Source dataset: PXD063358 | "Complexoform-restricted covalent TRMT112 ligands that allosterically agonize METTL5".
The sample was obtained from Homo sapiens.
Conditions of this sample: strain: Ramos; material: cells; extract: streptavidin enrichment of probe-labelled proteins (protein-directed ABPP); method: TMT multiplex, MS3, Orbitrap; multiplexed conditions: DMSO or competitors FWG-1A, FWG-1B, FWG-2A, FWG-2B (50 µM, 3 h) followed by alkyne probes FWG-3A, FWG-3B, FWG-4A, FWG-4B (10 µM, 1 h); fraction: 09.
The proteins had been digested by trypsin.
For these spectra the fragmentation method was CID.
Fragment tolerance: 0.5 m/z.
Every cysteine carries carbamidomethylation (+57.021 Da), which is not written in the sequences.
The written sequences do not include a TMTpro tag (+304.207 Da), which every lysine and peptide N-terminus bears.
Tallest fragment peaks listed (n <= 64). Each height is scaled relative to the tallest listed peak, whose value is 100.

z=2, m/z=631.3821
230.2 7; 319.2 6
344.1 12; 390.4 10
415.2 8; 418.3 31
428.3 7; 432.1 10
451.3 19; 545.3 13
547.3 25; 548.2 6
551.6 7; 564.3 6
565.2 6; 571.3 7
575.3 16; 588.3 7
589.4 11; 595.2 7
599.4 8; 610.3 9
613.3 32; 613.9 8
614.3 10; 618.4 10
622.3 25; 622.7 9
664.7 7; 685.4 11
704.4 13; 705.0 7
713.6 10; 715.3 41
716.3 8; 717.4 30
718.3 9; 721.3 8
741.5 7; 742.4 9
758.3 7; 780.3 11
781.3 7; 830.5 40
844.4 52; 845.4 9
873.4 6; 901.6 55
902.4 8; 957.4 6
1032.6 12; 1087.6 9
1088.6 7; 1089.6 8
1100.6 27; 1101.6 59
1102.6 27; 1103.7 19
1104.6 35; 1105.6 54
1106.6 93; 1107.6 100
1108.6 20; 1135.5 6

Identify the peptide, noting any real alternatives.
{"LEAVLAWR": "99%"}

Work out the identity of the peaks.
[(344.1, "y2-NH3"), (390.4, "a1"), (415.2, "y3-NH3"), (418.3, "b1"), (432.1, "y3"), (545.3, "y4"), (547.3, "b2"), (548.2, "b2 iso1"), (618.4, "b3"), (622.3, "prec-H2O++"), (715.3, "y6"), (716.3, "y6 iso1"), (717.4, "b4"), (718.3, "b4 iso1"), (830.5, "b5"), (844.4, "y7"), (845.4, "y7 iso1"), (901.6, "b6"), (902.4, "b6 iso1"), (1087.6, "b7"), (1088.6, "b7 iso1")]

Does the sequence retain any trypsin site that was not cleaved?
There are none.

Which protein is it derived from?
Tubulin epsilon and delta complex protein 1 (TEDC1, Q86SX3), residues 309 to 316.

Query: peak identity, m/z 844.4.
What appears at m/z 844.4 is y7, namely the last 7 residues (EAVLAWR), charge 1+.

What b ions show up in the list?
b1, b2, b3, b4, b5, b6 and b7.